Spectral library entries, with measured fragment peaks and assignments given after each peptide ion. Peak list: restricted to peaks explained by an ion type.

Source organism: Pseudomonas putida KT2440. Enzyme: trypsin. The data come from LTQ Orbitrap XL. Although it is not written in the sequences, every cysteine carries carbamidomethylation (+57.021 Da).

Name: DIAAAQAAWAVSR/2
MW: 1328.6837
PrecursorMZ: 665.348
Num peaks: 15
175.1190 4 y1
201.1230 100 a2
229.1182 71 b2
262.1503 15 y2
300.1545 71 b3
371.1914 33 b4
432.2581 21 y4
442.2298 4 b5
618.3354 32 y5
689.3711 39 y6
760.4100 51 y7
888.4648 50 y8
959.5013 62 y9
1030.5475 39 y10
1101.5796 25 y11
Chance of being right: 99%